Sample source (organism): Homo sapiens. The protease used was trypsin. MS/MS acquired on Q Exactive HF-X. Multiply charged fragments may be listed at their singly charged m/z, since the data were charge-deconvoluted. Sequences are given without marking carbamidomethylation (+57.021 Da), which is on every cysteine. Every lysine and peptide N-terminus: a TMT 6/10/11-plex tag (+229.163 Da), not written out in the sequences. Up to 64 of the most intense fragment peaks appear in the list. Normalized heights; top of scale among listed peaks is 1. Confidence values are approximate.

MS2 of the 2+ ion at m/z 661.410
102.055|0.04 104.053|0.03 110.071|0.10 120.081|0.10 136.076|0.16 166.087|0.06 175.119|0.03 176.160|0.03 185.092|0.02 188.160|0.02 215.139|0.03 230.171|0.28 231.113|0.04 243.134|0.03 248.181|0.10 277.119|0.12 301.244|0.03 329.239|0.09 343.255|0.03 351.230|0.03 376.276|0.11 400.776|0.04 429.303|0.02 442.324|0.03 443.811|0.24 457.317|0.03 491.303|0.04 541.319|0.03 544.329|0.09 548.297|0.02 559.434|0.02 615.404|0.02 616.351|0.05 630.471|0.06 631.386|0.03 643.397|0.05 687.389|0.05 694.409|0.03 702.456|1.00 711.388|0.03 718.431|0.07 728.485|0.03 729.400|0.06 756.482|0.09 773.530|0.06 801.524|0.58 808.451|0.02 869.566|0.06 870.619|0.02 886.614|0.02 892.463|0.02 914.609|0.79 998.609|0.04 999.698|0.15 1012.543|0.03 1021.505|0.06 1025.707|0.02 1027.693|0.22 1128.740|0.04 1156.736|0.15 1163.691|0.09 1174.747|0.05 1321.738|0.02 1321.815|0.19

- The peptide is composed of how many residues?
  Residue count: 7.

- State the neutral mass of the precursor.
  Result 1320.805 Da; calc: (m/z − 1.00728) × 2.

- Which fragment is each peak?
  166.09	y_1
702.46	b_2
801.52	b_3
914.61	b_4
1027.69	b_5
1156.74	b_6
277.12	y_2-H2O
559.43	a_1
773.53	a_3
886.61	a_4
999.70	a_5
1128.74	a_6
1321.82	precursor
215.14	internal IE-CO
243.13	internal IE
102.06	immonium E
120.08	immonium F
230.17	tag ion

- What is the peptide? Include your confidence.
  {"KDVLIEF": "90%"}

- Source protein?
  Protein disulfide-isomerase A3 (PDIA3, P30101), residues 395 to 401 (other genes whose proteins hold it: 1).

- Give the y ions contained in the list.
  y1.

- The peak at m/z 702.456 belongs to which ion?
  m/z 702.456 is due to b_2, that is, the first 2 residues (KD), charge 1+.